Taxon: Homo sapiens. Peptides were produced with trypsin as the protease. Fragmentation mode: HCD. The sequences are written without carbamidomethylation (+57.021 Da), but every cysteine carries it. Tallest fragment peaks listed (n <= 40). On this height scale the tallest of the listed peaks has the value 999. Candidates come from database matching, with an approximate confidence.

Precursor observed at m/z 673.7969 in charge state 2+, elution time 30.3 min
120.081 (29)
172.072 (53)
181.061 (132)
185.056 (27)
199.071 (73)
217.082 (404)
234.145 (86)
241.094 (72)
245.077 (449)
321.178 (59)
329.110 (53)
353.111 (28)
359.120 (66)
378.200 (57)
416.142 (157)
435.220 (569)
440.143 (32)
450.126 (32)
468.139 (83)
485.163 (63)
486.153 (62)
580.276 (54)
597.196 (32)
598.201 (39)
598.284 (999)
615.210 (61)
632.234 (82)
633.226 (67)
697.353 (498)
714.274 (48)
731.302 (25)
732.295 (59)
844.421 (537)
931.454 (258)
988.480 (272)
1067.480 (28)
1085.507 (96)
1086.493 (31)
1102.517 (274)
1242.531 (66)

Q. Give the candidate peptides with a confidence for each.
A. DENGSFVYGGSSK (high)

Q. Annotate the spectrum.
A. 234.145 -> y2 | 321.178 -> y3 | 378.200 -> y4 | 435.220 -> y5 | 598.284 -> y6 | 697.353 -> y7 | 844.421 -> y8 | 931.454 -> y9 | 988.480 -> y10 | 1102.517 -> y11 | 245.077 -> b2 | 359.120 -> b3 | 416.142 -> b4 | 580.276 -> y6-H2O | 485.163 -> b5-H2O | 486.153 -> b5-NH3 | 632.234 -> b6-H2O | 731.302 -> b7-H2O | 217.082 -> a2 | 172.072 -> int NG | 120.081 -> imm. F

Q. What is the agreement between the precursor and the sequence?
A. The calculated value is m/z 673.7966, and the resulting error is +0.5 ppm.

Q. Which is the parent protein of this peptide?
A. CNK3/IPCEF1 fusion protein (CNK3/IPCEF1, G9CGD6), residues 358 to 370 (other genes whose proteins hold it: 1).